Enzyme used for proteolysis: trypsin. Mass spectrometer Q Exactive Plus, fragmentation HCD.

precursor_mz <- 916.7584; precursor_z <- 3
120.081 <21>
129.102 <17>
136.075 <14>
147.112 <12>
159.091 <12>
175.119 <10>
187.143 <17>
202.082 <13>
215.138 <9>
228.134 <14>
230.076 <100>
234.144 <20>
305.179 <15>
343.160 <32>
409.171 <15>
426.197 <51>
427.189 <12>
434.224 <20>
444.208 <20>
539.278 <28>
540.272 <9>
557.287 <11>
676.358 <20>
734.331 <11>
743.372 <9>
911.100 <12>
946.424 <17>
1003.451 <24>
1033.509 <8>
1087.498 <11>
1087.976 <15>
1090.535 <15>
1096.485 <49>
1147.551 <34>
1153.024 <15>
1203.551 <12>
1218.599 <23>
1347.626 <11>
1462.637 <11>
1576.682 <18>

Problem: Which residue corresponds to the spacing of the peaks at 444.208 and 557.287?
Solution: The step is 113.079; leucine or isoleucine (L/I) has residue mass 113.084 and matches it.

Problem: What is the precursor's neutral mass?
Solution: M = (m/z − 1.00728) × 3 = 2747.253 Da.

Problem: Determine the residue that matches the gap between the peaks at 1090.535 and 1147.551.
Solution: A difference of 57.016 is observed; it matches glycine (G), residue mass 57.021.

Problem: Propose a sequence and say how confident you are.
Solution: DNLTLWNSDINDEAGGDEIK(gg)EASK, 99%

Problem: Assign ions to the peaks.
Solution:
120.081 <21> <?>
129.102 <17> <y1-H2O>
136.075 <14> <?>
147.112 <12> <y1>
159.091 <12> <imm W>
175.119 <10> <?>
187.143 <17> <int. LT-CO>
202.082 <13> <a2>
215.138 <9> <int. LT>
228.134 <14> <int. NL>
230.076 <100> <b2>
234.144 <20> <y2>
305.179 <15> <y3>
343.160 <32> <b3>
409.171 <15> <?>
426.197 <51> <b4-H2O>
427.189 <12> <?>
434.224 <20> <y4>
444.208 <20> <b4>
539.278 <28> <b5-H2O>
540.272 <9> <b5-NH3>
557.287 <11> <b5>
676.358 <20> <y5>
734.331 <11> <?>
743.372 <9> <b6>
911.100 <12> <?>
946.424 <17> <y17++>
1003.451 <24> <y18++>
1033.509 <8> <y8>
1087.498 <11> <?>
1087.976 <15> <y19-NH3++>
1090.535 <15> <y9>
1096.485 <49> <y19++>
1147.551 <34> <y10>
1153.024 <15> <y20++>
1203.551 <12> <y21++>
1218.599 <23> <y11>
1347.626 <11> <y12>
1462.637 <11> <y13>
1576.682 <18> <y14>